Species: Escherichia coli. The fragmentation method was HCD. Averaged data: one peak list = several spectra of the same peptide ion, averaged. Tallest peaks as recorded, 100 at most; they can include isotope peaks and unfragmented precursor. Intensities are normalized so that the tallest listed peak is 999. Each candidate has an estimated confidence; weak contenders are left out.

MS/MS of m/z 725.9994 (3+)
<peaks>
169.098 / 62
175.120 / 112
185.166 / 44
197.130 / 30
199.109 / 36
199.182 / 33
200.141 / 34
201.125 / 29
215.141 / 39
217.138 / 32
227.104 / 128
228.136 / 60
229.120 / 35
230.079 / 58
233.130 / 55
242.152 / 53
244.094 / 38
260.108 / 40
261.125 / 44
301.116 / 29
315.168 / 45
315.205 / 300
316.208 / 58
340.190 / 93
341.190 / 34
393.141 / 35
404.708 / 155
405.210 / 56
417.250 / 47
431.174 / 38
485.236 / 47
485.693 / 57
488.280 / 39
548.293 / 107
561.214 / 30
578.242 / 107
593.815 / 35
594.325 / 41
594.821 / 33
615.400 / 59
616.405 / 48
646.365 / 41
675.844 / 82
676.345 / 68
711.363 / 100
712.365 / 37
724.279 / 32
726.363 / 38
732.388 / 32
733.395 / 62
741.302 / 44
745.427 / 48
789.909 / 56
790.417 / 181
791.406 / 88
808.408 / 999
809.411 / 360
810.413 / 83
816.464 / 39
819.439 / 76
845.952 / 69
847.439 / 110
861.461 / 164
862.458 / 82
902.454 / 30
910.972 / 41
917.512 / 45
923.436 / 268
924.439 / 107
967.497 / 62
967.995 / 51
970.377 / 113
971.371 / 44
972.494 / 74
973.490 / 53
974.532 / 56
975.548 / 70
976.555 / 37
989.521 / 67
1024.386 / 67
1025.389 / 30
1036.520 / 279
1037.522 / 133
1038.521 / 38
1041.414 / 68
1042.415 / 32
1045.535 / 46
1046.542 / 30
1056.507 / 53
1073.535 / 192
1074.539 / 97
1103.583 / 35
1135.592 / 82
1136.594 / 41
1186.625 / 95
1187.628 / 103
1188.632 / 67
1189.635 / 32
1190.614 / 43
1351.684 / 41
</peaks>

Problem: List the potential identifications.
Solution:
  MQGNFYNDAVIDPYMLER (confident, 99%)

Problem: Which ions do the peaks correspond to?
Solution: y1 175.120; ID-CO internal 201.125; ID internal 229.120; ND internal 230.079; PY-CO internal 233.130; b2 260.108; PY internal 261.125; NDA internal 301.116; YND internal 393.141; y6^2+ 404.708; y6^2+ isotope 405.210; y3 417.250; b4 431.174; y4 548.293; b5-NH3 561.214; b5 578.242; b6-NH3 724.279; b6 741.302; y6 808.408; y6 isotope 809.411; y6 2nd isotope 810.413; y7 923.436; y7 isotope 924.439; b8 970.377; b8 isotope 971.371; b9-NH3 1024.386; b9-NH3 isotope 1025.389; y8 1036.520; y8 isotope 1037.522; y8 2nd isotope 1038.521; b9 1041.414; b9 isotope 1042.415; y9 1135.592; y9 isotope 1136.594

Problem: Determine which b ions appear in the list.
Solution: b2, b4, b5, b6, b8 and b9.

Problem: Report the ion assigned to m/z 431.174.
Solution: m/z 431.174 is b4: the first 4 residues (MQGN), charge 1+.

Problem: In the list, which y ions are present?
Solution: y1, y3, y4, y6, y7, y8 and y9.

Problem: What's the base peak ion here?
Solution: m/z 808.408 corresponds to y6, i.e. the last 6 residues (PYMLER), charge 1+.